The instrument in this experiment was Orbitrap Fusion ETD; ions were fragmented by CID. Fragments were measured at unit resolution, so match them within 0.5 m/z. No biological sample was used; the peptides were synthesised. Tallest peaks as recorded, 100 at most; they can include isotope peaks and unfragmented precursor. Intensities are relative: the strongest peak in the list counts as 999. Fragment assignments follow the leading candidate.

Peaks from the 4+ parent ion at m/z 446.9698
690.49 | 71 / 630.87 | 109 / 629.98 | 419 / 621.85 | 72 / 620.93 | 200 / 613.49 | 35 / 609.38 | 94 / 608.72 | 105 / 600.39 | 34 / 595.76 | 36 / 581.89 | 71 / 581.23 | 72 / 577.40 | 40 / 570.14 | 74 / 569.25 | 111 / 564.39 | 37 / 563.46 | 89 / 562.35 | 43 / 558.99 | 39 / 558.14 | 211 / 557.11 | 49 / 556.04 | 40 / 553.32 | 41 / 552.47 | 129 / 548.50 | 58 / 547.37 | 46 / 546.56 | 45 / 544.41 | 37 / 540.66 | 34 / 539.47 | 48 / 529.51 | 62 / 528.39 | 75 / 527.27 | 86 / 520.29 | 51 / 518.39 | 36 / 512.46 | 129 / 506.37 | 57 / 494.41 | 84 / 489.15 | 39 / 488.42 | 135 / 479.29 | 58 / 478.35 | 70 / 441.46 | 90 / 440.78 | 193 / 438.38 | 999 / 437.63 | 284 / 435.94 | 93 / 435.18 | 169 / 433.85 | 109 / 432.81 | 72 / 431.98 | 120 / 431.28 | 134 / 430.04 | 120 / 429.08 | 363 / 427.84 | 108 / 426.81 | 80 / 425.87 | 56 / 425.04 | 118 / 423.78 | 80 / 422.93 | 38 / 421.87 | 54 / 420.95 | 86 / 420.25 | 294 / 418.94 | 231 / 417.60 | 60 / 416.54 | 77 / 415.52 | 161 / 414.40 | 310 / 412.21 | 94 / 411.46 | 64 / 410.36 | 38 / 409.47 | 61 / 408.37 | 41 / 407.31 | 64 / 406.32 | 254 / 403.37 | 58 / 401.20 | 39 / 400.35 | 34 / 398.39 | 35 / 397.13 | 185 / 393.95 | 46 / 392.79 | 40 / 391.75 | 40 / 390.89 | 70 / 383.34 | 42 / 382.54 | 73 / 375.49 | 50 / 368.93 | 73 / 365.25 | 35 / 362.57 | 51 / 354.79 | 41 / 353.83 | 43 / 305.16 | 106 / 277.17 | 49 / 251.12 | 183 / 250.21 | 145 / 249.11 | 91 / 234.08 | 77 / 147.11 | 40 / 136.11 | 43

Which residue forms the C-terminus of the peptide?
Lysine, symbol K.

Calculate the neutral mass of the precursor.
It is 1783.850 Da, since (m/z − 1.00728) × 4 gives that value.

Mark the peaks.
[(147.11, "y1+ +K"), (305.16, "y3+ +AS"), (406.32, "y4+ +T"), (569.25, "y5+ +Y"), (629.98, "y11++"), (251.12, "b2+ +LH"), (414.40, "b3+ +Y"), (527.27, "b4+ +I"), (608.72, "b10++"), (136.11, "imm Y"), (407.31, "y4+ isotope")]

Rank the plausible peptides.
- LHYIPGHHTC[Carbamidomethyl]YTASK (99%)

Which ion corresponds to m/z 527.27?
The m/z 527.27 peak is b4+, meaning the first 4 residues (LHYI), charge 1+.